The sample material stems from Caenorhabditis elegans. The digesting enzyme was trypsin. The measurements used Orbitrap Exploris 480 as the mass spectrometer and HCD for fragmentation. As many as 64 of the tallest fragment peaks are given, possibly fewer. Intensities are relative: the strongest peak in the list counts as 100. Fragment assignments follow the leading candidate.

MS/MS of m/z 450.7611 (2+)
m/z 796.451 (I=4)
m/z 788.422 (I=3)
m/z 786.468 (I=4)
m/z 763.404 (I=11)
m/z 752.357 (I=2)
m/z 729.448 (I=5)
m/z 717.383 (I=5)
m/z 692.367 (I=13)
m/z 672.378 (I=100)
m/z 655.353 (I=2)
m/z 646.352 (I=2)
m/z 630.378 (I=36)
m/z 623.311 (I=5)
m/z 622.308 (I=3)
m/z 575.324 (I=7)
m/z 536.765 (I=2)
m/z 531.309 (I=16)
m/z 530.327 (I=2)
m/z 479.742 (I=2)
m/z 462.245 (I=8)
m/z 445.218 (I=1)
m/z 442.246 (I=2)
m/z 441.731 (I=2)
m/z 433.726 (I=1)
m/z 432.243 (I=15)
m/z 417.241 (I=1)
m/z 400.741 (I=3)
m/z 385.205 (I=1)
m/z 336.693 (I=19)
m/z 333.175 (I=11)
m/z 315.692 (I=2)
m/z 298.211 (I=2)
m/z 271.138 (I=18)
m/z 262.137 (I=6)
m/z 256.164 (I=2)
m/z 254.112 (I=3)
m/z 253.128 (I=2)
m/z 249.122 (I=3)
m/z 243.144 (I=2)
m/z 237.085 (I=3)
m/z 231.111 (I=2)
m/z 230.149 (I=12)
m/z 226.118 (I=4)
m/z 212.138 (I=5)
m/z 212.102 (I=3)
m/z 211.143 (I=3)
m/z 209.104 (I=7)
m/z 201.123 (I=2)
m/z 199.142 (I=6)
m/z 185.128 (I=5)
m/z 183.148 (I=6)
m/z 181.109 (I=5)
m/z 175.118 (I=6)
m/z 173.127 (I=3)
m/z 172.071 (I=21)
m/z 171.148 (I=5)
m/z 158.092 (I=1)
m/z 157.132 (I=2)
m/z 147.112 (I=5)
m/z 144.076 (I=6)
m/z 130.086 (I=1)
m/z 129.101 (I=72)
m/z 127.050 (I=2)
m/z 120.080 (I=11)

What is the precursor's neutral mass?
From (m/z − 1.00728) × 2 we get 899.508 Da.

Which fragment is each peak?
147.112 y1 | 262.137 y2 | 333.175 y3 | 432.243 y4 | 531.309 y5 | 630.378 y6 | 315.692 y6^2+ | 729.448 y7 | 786.468 y8 | 172.071 b2 | 271.138 b3 | 129.101 y1-H2O | 130.086 y1-NH3 | 253.128 b3-H2O | 254.112 b3-NH3 | 144.076 a2 | 243.144 a3 | 442.246 parent-NH3^2+ | 256.164 int GVV | 298.211 int VVV | 385.205 int VVAD

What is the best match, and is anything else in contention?
NGVVVVADK (0.99)

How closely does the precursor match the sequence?
Computed m/z 450.7611, giving 0.0 ppm error.

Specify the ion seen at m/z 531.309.
The signal at m/z 531.309 corresponds to y5, namely the last 5 residues (VVADK), charge 1+.

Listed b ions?
b2 and b3.